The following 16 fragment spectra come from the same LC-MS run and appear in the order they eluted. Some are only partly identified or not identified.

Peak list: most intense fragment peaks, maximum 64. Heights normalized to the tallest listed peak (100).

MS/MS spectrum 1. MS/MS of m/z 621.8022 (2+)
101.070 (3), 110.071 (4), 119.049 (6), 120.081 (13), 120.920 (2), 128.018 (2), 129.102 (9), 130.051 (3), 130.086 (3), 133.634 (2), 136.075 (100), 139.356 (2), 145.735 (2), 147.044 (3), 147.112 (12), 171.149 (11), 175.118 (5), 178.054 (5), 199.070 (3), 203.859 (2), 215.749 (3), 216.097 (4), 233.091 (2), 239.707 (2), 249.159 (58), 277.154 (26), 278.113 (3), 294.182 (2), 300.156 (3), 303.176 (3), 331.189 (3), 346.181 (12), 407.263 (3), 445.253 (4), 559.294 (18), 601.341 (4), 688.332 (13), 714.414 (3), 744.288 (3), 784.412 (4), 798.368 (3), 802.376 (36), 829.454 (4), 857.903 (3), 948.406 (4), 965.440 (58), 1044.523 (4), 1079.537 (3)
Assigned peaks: y1 +R 175.12; y3 +NG 346.18; y4 +V 445.25; y5 +N 559.29; y6 +E 688.33; y7 +N 802.38; y8 +Y 965.44; b2 +YL 277.15; y8-NH3 948.41; a2 249.16; int(YN) 278.11; Imm-Y 136.08
Top hit: YLYNENVNGR as its M+1 isotope (confidence 0.99)
PTMs: none; Monoisotopic mass: 1240.5836 Da; Protein match: DOCK family protein (zizB, Q54CA8); Species: Dictyostelium discoideum; Measured neutral mass: 1241.590 Da (M+1 peak)

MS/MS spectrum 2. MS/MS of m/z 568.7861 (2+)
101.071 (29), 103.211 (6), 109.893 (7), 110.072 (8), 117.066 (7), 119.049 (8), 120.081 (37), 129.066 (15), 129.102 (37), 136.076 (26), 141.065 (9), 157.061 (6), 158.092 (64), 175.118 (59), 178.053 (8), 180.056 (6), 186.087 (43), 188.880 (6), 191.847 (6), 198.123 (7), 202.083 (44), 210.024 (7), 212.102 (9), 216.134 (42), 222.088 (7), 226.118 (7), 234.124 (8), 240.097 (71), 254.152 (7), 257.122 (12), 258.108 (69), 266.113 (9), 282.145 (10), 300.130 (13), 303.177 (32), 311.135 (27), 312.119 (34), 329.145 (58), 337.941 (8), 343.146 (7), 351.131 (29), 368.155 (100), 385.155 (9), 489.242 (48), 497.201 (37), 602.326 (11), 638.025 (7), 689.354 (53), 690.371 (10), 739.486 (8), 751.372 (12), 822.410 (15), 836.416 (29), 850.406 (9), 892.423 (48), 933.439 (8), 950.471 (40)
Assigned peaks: y1 +R 175.12; y2 +Q 303.18; y4 +GE 489.24; y5 +L 602.33; y6 +S 689.35; y8 +NF 950.47; b2 +NA 186.09; b3 +N 300.13; y8-NH3 933.44; a2 158.09; Imm-Q 101.07; Imm-F 120.08
Top hit: NANFSLGEQR as its M+1 isotope (confidence 0.90)
PTMs: none; Monoisotopic mass: 1134.5418 Da; Protein match: Phosphatidylinositol 3-kinase (pikF, Q55FX5); Species: Dictyostelium discoideum; Measured neutral mass: 1135.558 Da (M+1 peak)

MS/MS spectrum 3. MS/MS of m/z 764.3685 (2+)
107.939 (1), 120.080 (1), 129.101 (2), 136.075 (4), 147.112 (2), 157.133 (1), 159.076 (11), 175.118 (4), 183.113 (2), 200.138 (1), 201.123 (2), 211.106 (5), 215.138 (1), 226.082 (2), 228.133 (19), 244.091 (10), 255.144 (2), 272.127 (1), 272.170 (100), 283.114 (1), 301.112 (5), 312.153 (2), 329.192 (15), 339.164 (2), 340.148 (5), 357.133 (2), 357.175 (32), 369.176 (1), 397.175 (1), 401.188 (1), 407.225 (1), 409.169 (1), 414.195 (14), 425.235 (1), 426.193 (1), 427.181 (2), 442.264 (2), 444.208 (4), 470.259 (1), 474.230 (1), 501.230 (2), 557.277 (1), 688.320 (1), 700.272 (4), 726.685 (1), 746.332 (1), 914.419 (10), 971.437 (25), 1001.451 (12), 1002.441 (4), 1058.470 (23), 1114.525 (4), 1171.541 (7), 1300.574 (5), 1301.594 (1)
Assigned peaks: y1 +R 175.12; y2 +P 272.17; y4 +SD 474.23; y6 +VD 688.32; y8 +PE(cam) 971.44; y9 +S 1058.47; b2 +IN 228.13; b3 +E 357.18; b4 +I 470.26; y2-NH3 255.14; b2-NH3 211.11; b3-H2O 339.16; b3-NH3 340.15; a2 200.14; a4 442.26; int(IS-H2O) 183.11; int(IS) 201.12; int(NE-H2O) 226.08; int(NE) 244.09; int(NEIS) 444.21; int(PE(cam)VDSD) 700.27
Top hit: INEISPE(cam)VDSDPR (confidence 0.70); else something unlisted (confidence 0.30)
Measured neutral mass: 1526.722 Da

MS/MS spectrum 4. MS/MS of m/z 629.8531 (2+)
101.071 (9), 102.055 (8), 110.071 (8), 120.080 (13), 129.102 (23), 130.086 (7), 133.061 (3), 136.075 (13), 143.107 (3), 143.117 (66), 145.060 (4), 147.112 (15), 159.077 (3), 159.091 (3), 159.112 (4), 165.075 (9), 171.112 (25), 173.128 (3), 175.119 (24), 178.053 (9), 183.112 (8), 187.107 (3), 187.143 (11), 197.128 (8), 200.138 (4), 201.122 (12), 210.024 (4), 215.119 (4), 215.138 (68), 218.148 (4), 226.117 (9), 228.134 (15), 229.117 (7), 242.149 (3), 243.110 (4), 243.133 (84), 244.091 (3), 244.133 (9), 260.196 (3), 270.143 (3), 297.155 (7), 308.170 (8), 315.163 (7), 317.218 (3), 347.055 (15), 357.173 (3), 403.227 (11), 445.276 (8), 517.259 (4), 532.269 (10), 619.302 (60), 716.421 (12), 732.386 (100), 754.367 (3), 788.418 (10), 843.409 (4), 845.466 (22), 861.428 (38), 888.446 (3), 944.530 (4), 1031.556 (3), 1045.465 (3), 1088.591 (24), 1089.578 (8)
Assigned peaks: y1 +K 147.11; y2 +A 218.15; y3 +V 317.22; y4 +Q 445.28; y7 +SAI 716.42; y8 +E 845.47; y9 +V 944.53; y10 +S 1031.56; y11 +G 1088.59; b2 +AV 171.11; b3 +G 228.13; b4 +S 315.16; y1-H2O 129.10; y1-NH3 130.09; y2-NH3 201.12; b4-H2O 297.16; a2 143.12; a3 200.14; Imm-Q 101.07; Imm-E 102.06
Top hit: AVGSVESAIQVAK (confidence 0.99)
PTMs: none; Monoisotopic mass: 1257.6929 Da; Protein match: Multifunctional protein pyr1-3 (pyr1-3, P20054); Species: Dictyostelium discoideum; Measured neutral mass: 1257.692 Da

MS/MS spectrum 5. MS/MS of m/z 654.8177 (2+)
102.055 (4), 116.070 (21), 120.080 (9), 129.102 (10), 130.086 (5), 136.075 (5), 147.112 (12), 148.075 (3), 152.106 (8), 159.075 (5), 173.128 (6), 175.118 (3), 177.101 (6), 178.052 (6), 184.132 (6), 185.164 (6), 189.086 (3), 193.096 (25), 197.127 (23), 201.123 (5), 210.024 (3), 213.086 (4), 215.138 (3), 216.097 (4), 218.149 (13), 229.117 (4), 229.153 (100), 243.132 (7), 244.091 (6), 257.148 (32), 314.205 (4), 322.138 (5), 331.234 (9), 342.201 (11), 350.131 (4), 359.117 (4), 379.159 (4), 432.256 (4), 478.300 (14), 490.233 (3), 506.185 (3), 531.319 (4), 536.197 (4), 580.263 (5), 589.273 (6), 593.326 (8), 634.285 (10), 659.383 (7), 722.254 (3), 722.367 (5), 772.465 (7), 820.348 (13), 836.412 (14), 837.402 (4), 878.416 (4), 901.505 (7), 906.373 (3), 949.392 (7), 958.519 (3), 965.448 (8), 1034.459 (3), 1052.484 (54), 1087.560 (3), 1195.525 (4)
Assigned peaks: y1 +K 147.11; y2 +A 218.15; y3 +L 331.23; y4 +F 478.30; y5 +D 593.33; y6 +E 722.37; y7 +N 836.41; y8 +E 965.45; y9 +S 1052.48; b2 +LE(me) 257.15; y1-H2O 129.10; y1-NH3 130.09; y2-NH3 201.12; y3-NH3 314.21; y10-H2O++ 589.27; a2 229.15; int(EN-CO) 216.10; int(EN) 244.09; int(NED) 359.12; int(NEDF) 506.19; Imm-E 102.06; Imm-F 120.08
Top hit: LE(me)SENEDFLAK (confidence 0.90)
PTMs: methylation on E2; Monoisotopic mass: 1307.6245 Da; Protein match: Myosin-2 heavy chain (mhcA, P08799); Species: Dictyostelium discoideum; Measured neutral mass: 1307.621 Da

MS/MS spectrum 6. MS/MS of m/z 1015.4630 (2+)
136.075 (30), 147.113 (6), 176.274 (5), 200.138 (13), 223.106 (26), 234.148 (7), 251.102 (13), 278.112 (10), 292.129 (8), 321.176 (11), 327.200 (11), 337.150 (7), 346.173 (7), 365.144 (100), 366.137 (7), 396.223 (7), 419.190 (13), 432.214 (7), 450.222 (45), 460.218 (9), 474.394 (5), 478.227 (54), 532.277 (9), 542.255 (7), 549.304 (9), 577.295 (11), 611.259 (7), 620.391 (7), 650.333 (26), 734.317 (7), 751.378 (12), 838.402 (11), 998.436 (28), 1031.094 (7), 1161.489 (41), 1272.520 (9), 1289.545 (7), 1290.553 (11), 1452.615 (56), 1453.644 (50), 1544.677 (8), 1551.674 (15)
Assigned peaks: y1 +K 147.11; y2 +S 234.15; y3 +S 321.18; y4 +E 450.22; y6 +SI 650.33; y7 +T 751.38; y8 +S 838.40; y9 +C(cam) 998.44; y10 +Y 1161.49; y11 +Q 1289.55; y12 +Y 1452.62; y13 +V 1551.67; b2 +SY 251.10; b3 +N 365.14; b4 +L 478.23; b5 +V 577.30; y4-H2O 432.21; y11-NH3 1272.52; b4-H2O 460.22; a2 223.11; a3 337.15; a5 549.30; int(YN) 278.11; int(YQ) 292.13; int(NLV) 327.20; Imm-Y 136.08; y11 isotope 1290.55
Top hit: SYNLVYQYC(cam)STSIESSK as its M+1 isotope (confidence 0.99)
PTMs: carbamidomethylation on C9; Monoisotopic mass: 2027.9146 Da; Protein match: Uncharacterized protein (DDB_G0287833, Q54JR7); Species: Dictyostelium discoideum; Measured neutral mass: 2028.911 Da (M+1 peak)

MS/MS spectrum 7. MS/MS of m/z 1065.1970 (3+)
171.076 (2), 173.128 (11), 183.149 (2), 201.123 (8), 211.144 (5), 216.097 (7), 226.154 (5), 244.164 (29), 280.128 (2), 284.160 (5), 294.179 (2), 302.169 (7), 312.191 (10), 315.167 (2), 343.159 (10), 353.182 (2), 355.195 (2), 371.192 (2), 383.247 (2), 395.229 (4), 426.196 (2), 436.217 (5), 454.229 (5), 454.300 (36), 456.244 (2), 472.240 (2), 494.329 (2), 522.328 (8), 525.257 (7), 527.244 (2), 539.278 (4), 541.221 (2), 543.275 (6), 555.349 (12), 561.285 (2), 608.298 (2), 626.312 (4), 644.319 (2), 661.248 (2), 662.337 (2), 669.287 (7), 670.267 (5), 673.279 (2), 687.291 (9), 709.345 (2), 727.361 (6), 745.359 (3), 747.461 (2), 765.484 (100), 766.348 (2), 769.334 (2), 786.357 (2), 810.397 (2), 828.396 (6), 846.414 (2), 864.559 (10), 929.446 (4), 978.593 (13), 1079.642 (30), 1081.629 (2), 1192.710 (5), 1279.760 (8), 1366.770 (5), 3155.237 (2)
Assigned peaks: y2 +PK 244.16; y4 +PL 454.30; y5 +T 555.35; y7 +PI 765.48; y7++ 383.25; y8 +V 864.56; y9 +N 978.59; y10 +T 1079.64; y12 +SI 1279.76; b2 +SI 201.12; b3 +T 302.17; b6 +STA 561.29; b7 +T 662.34; y2-H2O 226.15; b3-H2O 284.16; b4-H2O 371.19; b5-H2O 472.24; b6-H2O 543.28; b7-H2O 644.32; b9-H2O 846.41; a2 173.13; int(PI-CO) 183.15; int(PI) 211.14; int(TN) 216.10; int(PIT-H2O) 294.18; int(PIT) 312.19; int(TNV) 315.17; int(PITPL) 522.33
Top hit: SITSTATTTTNTQDSNDSSSITNVPITPLPK as its M+1 isotope (confidence 0.85); else something unlisted (confidence 0.15)
PTMs: none; Monoisotopic mass: 3191.5681 Da; Protein match: WD40 repeat-containing protein (DDB_G0293070, Q54CB5); Species: Dictyostelium discoideum; Measured neutral mass: 3192.569 Da (M+1 peak)

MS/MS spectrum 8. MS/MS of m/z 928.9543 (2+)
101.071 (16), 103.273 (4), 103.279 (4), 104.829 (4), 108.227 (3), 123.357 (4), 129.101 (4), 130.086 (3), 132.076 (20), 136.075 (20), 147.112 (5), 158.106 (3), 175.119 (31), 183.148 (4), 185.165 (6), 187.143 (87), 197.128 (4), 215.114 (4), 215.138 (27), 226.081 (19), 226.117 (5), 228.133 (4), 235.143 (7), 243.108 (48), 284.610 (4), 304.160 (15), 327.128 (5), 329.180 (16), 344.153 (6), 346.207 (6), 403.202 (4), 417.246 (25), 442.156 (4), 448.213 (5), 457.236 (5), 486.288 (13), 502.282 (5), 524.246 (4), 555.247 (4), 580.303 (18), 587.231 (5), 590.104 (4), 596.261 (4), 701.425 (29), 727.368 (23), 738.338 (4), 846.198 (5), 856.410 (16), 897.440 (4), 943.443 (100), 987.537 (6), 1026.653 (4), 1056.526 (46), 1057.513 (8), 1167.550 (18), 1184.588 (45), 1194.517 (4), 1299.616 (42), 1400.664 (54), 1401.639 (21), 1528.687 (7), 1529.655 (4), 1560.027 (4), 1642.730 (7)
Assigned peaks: y1 +R 175.12; y2 +E 304.16; y3 +L 417.25; y4 +Y 580.30; y5 +F 727.37; y6 +E 856.41; y7 +S 943.44; y8 +I 1056.53; y9 +Q 1184.59; y10 +D 1299.62; y11 +T 1400.66; y13 +NQ 1642.73; b2 +TI 215.14; b3 +N 329.18; b4 +Q 457.24; y9-NH3 1167.55; b2-H2O 197.13; b8-NH3 897.44; a2 187.14; int(NQ-CO) 215.11; int(IN) 228.13; int(NQ) 243.11; int(NQT) 344.15; Imm-Q 101.07; Imm-Y 136.08
Top hit: TINQTDQISEFYLER (confidence 0.99)
PTMs: none; Monoisotopic mass: 1855.8952 Da; Protein match: Actin-binding protein F (abpF, Q54ET6); Species: Dictyostelium discoideum; Measured neutral mass: 1855.894 Da

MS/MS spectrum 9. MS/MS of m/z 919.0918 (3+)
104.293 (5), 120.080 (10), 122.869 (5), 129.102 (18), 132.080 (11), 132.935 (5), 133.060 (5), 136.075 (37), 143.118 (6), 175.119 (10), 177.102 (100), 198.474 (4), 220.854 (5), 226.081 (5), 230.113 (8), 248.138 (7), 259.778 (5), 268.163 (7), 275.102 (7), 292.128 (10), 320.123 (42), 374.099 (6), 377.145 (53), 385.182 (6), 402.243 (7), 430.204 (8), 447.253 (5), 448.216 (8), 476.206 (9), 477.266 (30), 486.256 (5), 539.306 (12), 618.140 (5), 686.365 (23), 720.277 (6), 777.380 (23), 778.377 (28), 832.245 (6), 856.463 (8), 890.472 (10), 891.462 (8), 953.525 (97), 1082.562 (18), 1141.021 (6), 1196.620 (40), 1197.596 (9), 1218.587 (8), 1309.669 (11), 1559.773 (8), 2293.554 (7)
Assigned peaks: y1 +R 175.12; y3 +NL 402.24; y4 +H 539.31; y5 +F 686.37; y7 +AV 856.46; y8 +P 953.53; y8++ 477.27; y9 +E 1082.56; y10 +N 1196.62; y11 +L 1309.67; y13 +SY 1559.77; y21++ 1218.59; b2 +(cam)-FD 320.12; b3 +G 377.15; b4 +V 476.21; b6 +ED 720.28; a1 177.10; a2 292.13; a4 448.22; int(PAV) 268.16; Imm-F 120.08; Imm-Y 136.08
Top hit: (cam)-FDGVEDM(ox)SELSYLNEPAVFHNLR (confidence 0.65); else FD(cam)GVEDM(ox)SELSYLNEPAVFHNLR (confidence 0.05); else something unlisted (confidence 0.30)
The site of the modification is ambiguous.
Measured neutral mass: 2754.254 Da

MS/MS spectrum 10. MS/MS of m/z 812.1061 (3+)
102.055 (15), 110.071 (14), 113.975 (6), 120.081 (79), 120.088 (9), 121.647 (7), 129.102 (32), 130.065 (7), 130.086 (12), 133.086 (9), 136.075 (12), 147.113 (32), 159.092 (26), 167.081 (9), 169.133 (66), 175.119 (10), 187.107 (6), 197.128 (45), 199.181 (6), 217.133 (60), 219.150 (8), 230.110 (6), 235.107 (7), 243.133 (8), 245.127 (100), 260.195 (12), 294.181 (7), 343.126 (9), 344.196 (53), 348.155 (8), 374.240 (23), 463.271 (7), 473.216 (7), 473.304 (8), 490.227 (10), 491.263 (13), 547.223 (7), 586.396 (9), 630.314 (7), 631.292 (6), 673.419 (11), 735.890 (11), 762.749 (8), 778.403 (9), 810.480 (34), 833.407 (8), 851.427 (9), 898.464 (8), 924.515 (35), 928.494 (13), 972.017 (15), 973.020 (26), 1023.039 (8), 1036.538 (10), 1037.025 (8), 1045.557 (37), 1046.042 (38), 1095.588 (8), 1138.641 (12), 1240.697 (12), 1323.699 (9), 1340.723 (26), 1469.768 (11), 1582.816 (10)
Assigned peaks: y1 +K 147.11; y2 +L 260.20; y3 +N 374.24; y4 +V 473.30; y5 +L 586.40; y6 +S 673.42; y7 +H 810.48; y8 +N 924.52; y10 +TI 1138.64; y13 +ETT 1469.77; y17++ 928.49; y18++ +S 972.02; y19++ +F 1045.56; y21+++ +PV 762.75; b2 +FP 245.13; b3 +V 344.20; b4 +F 491.26; b8 851.43; y1-H2O 129.10; y1-NH3 130.09; y19-H2O++ 1036.54; b8-H2O 833.41; a2 217.13; a4 463.27; int(PV-CO) 169.13; int(SV) 187.11; int(PV) 197.13; int(FS) 235.11; int(LE) 243.13; Imm-E 102.06; Imm-H 110.07; Imm-F 120.08
Top hit: FPVFSSSVLETTTINHSLVNLK as its M+1 isotope (confidence 0.99)
PTMs: none; Monoisotopic mass: 2432.2951 Da; Protein match: Ubiquitin domain-containing protein (DDB_G0269462, Q55DZ2); Species: Dictyostelium discoideum; Measured neutral mass: 2433.296 Da (M+1 peak)

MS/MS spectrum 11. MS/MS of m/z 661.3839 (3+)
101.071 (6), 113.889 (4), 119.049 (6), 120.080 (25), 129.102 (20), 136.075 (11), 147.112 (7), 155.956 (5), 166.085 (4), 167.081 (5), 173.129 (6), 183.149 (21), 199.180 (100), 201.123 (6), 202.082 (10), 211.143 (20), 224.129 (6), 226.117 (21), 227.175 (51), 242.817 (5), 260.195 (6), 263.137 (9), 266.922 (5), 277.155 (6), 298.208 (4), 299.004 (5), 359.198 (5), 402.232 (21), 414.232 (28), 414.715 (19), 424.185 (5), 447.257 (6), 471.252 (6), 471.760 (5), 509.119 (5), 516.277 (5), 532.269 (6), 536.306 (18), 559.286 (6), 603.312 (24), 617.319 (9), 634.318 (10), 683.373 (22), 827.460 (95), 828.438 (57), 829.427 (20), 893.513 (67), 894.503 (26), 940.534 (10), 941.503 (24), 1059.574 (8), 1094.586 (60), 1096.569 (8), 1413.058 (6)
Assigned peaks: y1 +K 147.11; y4 +PAS 402.23; y5 +N 516.28; y6 +T 617.32; y8 +PL 827.46; y8++ 414.23; y9 +I 940.53; b5 532.27; b6 +A 603.31; b8 +PQ 828.44; b9 +L 941.50; y1-H2O 129.10; Imm-Q 101.07; Imm-F 120.08
Top hit: TPSFVAPQLVIPLTNPASK as its M+2 isotope (confidence 0.90)
PTMs: none; Monoisotopic mass: 1979.1092 Da; Protein match: Enhancer of mRNA-decapping protein 4 C-terminal domain-containing protein (DDB_G0288241, Q54J96); Species: Dictyostelium discoideum; Measured neutral mass: 1981.130 Da (M+2 peak)

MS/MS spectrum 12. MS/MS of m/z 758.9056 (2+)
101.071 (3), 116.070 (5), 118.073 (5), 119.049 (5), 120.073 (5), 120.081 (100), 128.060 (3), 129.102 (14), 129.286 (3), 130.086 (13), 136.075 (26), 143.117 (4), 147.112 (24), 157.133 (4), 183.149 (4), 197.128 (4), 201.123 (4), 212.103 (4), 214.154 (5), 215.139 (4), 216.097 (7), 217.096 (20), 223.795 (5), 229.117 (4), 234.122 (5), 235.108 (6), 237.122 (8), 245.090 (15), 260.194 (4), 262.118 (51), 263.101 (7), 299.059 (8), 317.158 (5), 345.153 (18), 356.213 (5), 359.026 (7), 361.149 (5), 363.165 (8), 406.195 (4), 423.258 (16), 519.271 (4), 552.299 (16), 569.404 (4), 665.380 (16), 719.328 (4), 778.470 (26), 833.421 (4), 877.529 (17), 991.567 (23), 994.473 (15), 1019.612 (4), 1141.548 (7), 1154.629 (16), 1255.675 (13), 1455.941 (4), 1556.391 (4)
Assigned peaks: y1 +K 147.11; y2 +I 260.19; y3 +Y 423.26; y4 +Q(deam) 552.30; y5 +L 665.38; y6 +L 778.47; y7 +V 877.53; y8 +N 991.57; y9 +Y 1154.63; y10 +T 1255.68; b2 +FN 262.12; b3 +T 363.17; y1-H2O 129.10; y1-NH3 130.09; b2-NH3 245.09; b3-H2O 345.15; a2 234.12; int(NT) 216.10; int(LLQ(deam)) 356.21; int(LQ(deam)Y) 406.20; Imm-F 120.08; Imm-Y 136.08
Top hit: FNTYNVLLQ(deam)YIK (confidence 0.99)
PTMs: deamidation on Q9; Monoisotopic mass: 1515.7973 Da; Protein match: ATP synthase subunit alpha, mitochondrial (atp1, Q9XPJ9); Species: Dictyostelium discoideum; Measured neutral mass: 1515.797 Da

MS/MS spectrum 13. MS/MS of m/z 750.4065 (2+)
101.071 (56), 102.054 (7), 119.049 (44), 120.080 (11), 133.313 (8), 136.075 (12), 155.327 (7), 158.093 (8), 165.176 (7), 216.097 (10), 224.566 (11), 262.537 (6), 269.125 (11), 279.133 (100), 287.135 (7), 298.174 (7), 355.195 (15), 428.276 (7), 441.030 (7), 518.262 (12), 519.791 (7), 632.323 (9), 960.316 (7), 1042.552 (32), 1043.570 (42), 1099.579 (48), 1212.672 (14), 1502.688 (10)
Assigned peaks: y4 632.32; y8 1042.55; y9 +G 1099.58; y10 +L 1212.67; b3 +ASQ 287.14; y1-NH3 158.09; b3-H2O 269.13; int(PSI) 298.17; int(LGPS) 355.20; Imm-Q 101.07; Imm-F 120.08; Imm-Y 136.08
Top hit: ASQLGPSILYFFR as its M+1 isotope (confidence 0.90)
PTMs: none; Monoisotopic mass: 1497.7980 Da; Protein match: WD-40 repeat-containing protein (DG1104, B0G145); Species: Dictyostelium discoideum; Measured neutral mass: 1498.798 Da (M+1 peak)

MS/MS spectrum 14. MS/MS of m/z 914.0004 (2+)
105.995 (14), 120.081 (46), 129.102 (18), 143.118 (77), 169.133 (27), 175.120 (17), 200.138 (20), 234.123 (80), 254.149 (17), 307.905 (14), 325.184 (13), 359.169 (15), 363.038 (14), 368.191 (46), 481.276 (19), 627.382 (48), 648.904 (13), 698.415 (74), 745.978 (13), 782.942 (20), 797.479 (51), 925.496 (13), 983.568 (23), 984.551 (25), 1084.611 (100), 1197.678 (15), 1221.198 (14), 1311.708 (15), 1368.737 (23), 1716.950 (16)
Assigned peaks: y1 +R 175.12; y5 627.38; y6 +A 698.42; y7 +V 797.48; y8 +W 983.57; y9 +T 1084.61; y10 +I 1197.68; y11 +N 1311.71; y12 +G 1368.74; y14++ +PV 782.94; b3 +NFP 359.17; a2 234.12; int(PVG) 254.15; int(PVGN) 368.19; int(PVGNI) 481.28; Imm-F 120.08
Top hit: NFPVGNITWVAPEILR as its M+1 isotope (confidence 0.99)
PTMs: none; Monoisotopic mass: 1824.9887 Da; Protein match: Probable serine/threonine-protein kinase roco6 (roco6, Q54WS5); Species: Dictyostelium discoideum; Measured neutral mass: 1825.986 Da (M+1 peak)

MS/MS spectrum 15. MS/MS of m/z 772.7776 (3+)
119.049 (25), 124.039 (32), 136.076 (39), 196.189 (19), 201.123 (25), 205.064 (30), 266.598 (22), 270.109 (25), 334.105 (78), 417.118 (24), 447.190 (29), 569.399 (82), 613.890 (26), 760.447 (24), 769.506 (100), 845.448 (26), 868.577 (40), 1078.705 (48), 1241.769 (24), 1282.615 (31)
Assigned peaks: y5 569.40; y7 +SL 769.51; y8 +V 868.58; y10 +PL 1078.71; b2 +GM(ox) 205.06; b3 +E 334.11; b4 +I 447.19; b8 845.45; b3-CH4SO 270.11; int(SL) 201.12; Imm-Y 136.08
Top hit: GM(ox)EIITALYNNPLVSLPVILK as its M+2 isotope (confidence 0.90)
PTMs: oxidation on M2; Monoisotopic mass: 2313.3018 Da; Protein match: Paired amphipathic helix containing protein (DDB_G0281045, Q54UJ3); Species: Dictyostelium discoideum; Measured neutral mass: 2315.311 Da (M+2 peak)

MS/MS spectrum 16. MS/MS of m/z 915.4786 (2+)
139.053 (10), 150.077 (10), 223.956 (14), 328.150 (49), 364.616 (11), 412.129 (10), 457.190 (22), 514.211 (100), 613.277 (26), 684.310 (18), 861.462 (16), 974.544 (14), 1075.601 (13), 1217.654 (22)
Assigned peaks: y9 861.46; y10 +I 974.54; y11 +T 1075.60; y13 +AA 1217.65; b3 +(fo)-LDA 328.15; b4 +E 457.19; b5 +G 514.21; b6 +V 613.28; b7 +A 684.31
Top hit: (fo)-LDAEGVAATIVDASSAIAK (confidence 0.40); else something unlisted (confidence 0.60)
Measured neutral mass: 1828.943 Da

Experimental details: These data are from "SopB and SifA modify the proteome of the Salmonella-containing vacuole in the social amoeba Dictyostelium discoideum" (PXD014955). Species in the dataset: Dictyostelium discoideum and Salmonella enterica subsp. enterica serovar Typhimurium str. 14028S. Conditions of this sample: fraction: gel slice 2. The proteins had been digested by trypsin. Instrument and fragmentation method: Q Exactive, HCD.